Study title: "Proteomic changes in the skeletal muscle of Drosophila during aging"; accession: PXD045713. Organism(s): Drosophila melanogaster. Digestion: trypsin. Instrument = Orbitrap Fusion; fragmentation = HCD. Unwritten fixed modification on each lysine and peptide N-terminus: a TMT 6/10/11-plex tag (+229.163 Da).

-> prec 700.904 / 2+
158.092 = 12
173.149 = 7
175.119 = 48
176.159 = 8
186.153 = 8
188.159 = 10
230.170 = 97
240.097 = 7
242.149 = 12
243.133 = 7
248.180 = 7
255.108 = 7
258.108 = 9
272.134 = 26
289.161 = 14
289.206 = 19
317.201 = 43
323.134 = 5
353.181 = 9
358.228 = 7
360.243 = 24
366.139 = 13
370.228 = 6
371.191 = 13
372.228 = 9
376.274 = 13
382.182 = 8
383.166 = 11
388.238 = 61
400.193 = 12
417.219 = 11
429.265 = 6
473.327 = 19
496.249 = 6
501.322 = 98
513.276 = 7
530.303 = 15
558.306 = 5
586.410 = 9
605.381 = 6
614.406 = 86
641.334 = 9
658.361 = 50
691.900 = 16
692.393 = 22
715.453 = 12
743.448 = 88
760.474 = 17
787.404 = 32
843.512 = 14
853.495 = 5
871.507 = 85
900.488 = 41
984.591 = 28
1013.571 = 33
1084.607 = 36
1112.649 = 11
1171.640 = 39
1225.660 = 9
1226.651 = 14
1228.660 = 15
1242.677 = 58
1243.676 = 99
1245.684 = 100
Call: SALLEQLQNR
Probability: 99%
Formula: C57[13C]4H106N17[15N]O19
Intensity explained: 70%
Bonds covered: 9 of 9
Protein: Restin homolog (CLIP-190, Q9VJE5)
Location: 1492-1501
Organism: Drosophila melanogaster
Order taken from the database: none
Matched peaks: y1-NH3 at 158.092; y1 at 175.119; tag ion at 230.170; int EQ-H2O at 240.097; int QL at 242.149; int LE at 243.133; int EQ at 258.108; y2-NH3 at 272.134; y2 at 289.161; a1 at 289.206; b1 at 317.201; int LEQ-H2O at 353.181; a2 at 360.243; b2-H2O at 370.228; int LEQ at 371.191; b2 at 388.238; y3-NH3 at 400.193; y3 at 417.219; a3 at 473.327; b3 at 501.322; y4-NH3 at 513.276; y4 at 530.303; a4 at 586.410; b4 at 614.406; y5-NH3 at 641.334; y5 at 658.361; precursor-H2O(2+) at 691.900; precursor-NH3(2+) at 692.393; a5 at 715.453; b5 at 743.448; y6 at 787.404; a6 at 843.512; b6-H2O at 853.495; b6 at 871.507; y7 at 900.488; b7 at 984.591; y8 at 1013.571; y9 at 1084.607; b8 at 1112.649